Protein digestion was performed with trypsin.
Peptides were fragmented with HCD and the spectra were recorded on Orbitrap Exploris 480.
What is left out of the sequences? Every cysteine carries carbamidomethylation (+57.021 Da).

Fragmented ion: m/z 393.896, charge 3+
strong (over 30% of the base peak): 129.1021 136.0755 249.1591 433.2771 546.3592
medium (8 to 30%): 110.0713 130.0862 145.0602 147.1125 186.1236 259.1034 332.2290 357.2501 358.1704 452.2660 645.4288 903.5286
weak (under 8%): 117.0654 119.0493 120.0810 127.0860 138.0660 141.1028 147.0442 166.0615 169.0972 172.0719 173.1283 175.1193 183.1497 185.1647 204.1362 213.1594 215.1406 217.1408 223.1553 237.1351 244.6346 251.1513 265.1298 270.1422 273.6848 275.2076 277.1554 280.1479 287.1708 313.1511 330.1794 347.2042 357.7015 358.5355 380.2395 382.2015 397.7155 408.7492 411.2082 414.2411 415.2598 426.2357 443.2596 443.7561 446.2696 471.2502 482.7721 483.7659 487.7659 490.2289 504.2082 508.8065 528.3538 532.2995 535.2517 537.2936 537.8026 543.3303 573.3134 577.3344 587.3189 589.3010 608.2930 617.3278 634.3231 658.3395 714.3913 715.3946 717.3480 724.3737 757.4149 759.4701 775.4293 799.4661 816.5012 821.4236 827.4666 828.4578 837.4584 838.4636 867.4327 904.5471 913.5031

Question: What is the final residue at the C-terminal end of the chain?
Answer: The residue is lysine (K).

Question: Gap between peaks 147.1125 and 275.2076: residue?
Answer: Difference 128.0951, in line with lysine (K) (residue mass 128.0950).

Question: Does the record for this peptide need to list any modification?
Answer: The answer is no.

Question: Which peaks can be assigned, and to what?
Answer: 136.08 = imm. Y | 249.16 = a2 | 433.28 = y4 | 129.10 = y1-H2O | 546.36 = y5 | 452.27 = y9++ | 186.12 = internal-GK | 147.11 = y1 | 259.10 = internal-SGN | 130.09 = y1-NH3 | 903.53 = y9 | 145.06 = internal-SG | 645.43 = y6 | 332.23 = y3 | 358.17 = internal-SGNV | 816.50 = y8 | 287.17 = internal-TGK | 535.25 = b5 | 185.16 = internal-VL-CO | 443.76 = y9-NH3++ | 759.47 = y7 | 277.16 = b2 | 408.75 = y8++ | 443.26 = y9-H2O++ | 634.32 = b6 | 508.81 = y10++ | 380.24 = y7++ | 117.07 = internal-SG-CO | 172.07 = internal-GN | 273.68 = y5++ | 275.21 = y2 | 217.14 = y4++ | 528.35 = y5-H2O | 213.16 = internal-VL | 799.47 = y8-NH3 | 415.26 = y4-H2O | 215.14 = internal-LT

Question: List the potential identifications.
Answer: YISGNVLTGKK, almost certain
Probable co-eluting peptide: NVHLHGYPLK (3+), giving 357.25 = y3 | 577.33 = y5 | 658.34 = b6 | 714.39 = y6